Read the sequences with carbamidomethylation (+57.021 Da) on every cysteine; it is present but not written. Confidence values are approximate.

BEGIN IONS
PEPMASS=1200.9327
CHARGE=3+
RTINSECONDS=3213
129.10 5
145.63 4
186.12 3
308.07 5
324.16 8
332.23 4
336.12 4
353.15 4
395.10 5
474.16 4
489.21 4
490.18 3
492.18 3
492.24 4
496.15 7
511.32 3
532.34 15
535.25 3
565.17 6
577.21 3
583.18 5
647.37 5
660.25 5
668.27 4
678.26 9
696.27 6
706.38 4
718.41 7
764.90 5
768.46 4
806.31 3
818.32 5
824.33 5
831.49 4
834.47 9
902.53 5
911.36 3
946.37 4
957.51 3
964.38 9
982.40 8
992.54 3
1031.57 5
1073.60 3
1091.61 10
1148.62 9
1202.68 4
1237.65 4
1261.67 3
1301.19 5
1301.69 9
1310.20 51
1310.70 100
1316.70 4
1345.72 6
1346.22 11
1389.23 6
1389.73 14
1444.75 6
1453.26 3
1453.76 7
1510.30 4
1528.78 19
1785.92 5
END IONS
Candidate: TSM[Oxidation]CSIQSAPPEPATLKGTVPDDAVEALADSLGKK
Estimated probability: 99%
Modified residues: oxidation on M3; Calculated mass: 3599.7699 Da; Error: +1.8 ppm; Matched intensity: 83%; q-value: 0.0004; Protein: Calpastatin (CAST, P20810); Position in protein: 410-444
Annotation:
129.10	y1-H2O
186.12	internal KG
308.07	internal M[Oxidation]C
324.16	internal PPE
332.23	y3
336.12	b3
395.10	internal SM[Oxidation]C
489.21	internal CSIQ
492.24	internal PPEPA
496.15	b4
511.32	internal PATLK
532.34	y5
565.17	b5-H2O
583.18	b5
647.37	y6
668.27	a6
678.26	b6-H2O
696.27	b6
718.41	y7
764.90	y15++
806.31	b7-H2O
824.33	b7
831.49	y8
902.53	y9
911.36	b8
957.51	y19++
964.38	b9-H2O
982.40	b9
1031.57	y10
1148.62	y23++
1261.67	y25++
1301.19	y26-H2O++
1301.69	y26-NH3++
1310.20	y26++
1310.70	y26++ isotope
1316.70	y13
1345.72	y27++
1346.22	y27++ isotope
1389.23	y28++
1389.73	y28++ isotope
1444.75	y29-NH3++
1453.26	y29++
1453.76	y29++ isotope
1528.78	y15
1785.92	y18

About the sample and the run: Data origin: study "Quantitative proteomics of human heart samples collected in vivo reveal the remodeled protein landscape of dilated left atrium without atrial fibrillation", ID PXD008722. The origin of the sample is Homo sapiens. Recorded for this sample: material: right atrium biopsy; clinical group: mitral valve regurgitation; fraction: 11. Peptides were generated by digestion with trypsin. MS instrument: Q Exactive | fragmentation: HCD.